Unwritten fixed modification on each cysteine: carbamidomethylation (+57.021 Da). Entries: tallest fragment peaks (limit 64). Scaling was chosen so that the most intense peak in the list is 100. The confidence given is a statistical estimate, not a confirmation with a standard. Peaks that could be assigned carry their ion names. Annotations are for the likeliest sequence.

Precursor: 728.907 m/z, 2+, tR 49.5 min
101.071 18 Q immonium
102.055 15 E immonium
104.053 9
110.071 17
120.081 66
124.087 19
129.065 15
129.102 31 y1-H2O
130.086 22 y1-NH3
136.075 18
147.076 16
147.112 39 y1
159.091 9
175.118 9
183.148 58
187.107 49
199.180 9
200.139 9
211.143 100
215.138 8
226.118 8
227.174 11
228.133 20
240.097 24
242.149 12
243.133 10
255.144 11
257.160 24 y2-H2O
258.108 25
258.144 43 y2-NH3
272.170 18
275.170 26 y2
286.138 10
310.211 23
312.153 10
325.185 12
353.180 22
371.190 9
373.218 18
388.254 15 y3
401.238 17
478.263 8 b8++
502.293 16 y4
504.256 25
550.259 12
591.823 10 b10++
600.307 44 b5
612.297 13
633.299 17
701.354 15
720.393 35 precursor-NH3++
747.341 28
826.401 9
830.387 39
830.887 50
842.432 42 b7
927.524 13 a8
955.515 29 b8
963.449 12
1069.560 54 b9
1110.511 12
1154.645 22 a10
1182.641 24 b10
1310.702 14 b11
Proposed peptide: RNTLDEILNLQK (prob. 99%)
PTMs: none
Chemical formula: C62H109N19O21
Theoretical neutral mass: 1455.8045 Da
Share of listed intensity explained: 38%
Cleavages seen: 6 of 11
From protein: Centrosomal protein of 164 kDa-like (LOC116293618, A0A6P8HMI9)
Precursor neutral mass: 1455.799 Da

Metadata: In terms of species, the sample is from Actinia fragacea. Sample conditions: extract: SDT buffer protein extract, trypsin digest. Peptides were generated by digestion with trypsin. These are HCD spectra acquired on Q Exactive HF.